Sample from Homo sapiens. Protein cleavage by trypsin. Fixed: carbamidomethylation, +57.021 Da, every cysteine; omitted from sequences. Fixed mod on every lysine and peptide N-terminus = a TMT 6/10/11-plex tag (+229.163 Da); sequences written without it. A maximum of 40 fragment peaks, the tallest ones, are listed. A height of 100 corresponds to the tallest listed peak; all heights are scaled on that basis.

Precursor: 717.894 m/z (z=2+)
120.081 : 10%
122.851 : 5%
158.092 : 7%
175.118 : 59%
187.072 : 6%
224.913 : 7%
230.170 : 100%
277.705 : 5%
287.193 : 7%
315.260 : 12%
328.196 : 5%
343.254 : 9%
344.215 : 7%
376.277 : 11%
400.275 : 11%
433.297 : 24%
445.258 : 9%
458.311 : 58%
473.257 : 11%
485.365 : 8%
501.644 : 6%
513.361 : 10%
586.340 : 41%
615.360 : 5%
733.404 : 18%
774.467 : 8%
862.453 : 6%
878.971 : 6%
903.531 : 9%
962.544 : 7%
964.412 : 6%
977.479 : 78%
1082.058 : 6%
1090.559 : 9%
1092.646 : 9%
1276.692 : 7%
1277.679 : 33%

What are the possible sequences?
- GGELFEDIVAR: 0.99

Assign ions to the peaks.
175.118 -> y1+, 458.311 -> y4+, 962.544 -> y8+, 287.193 -> b1+, 344.215 -> b2+, 473.257 -> b3+, 586.340 -> b4+, 733.404 -> b5+, 862.453 -> b6+, 977.479 -> b7+, 1090.559 -> b8+, 158.092 -> y1-NH3+, 328.196 -> y3-NH3+, 445.258 -> a3+, 187.072 -> int GE, 120.081 -> imm(F), 230.170 -> cleaved tag

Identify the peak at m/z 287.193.
Peak at m/z 287.193, assigned b1+: the first residue (G), charge 1+.

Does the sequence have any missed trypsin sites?
Missed sites: 0.

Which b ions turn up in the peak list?
b1, b2, b3, b4, b5, b6, b7 and b8.

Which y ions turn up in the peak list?
y1, y4 and y8.